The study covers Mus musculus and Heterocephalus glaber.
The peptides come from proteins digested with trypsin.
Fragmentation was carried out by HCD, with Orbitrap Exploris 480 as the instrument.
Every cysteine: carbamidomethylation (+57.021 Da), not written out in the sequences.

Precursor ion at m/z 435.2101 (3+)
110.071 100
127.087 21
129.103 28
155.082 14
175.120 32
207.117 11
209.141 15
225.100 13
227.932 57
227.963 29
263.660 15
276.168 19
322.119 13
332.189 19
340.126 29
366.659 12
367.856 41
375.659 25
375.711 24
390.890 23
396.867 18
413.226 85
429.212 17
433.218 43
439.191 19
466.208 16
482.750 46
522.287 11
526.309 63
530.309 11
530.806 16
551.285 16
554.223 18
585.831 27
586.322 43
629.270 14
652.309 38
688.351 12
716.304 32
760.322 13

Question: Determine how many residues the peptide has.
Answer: Peptide length = 11 residues.

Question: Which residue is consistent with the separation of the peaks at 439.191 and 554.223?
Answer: Between the peaks lies a gap of 115.032, matching aspartate (D), for which the residue mass is 115.027.

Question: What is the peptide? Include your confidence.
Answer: {"DSHVDSHLHTR": "99%"}

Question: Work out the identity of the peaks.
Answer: imm(H) at 110.071, y1 at 175.120, y3²⁺ at 207.117, int(SH) at 225.100, y4²⁺ at 263.660, y2 at 276.168, b3-H2O at 322.119, y5²⁺ at 332.189, b3 at 340.126, y9³⁺ at 367.856, y6²⁺ at 375.711, y10³⁺ at 396.867, y3 at 413.226, precursor-H2O³⁺ at 429.212, y7²⁺ at 433.218, b4 at 439.191, y8²⁺ at 482.750, y4 at 526.309, y9²⁺ at 551.285, b5 at 554.223, precursor²⁺ at 652.309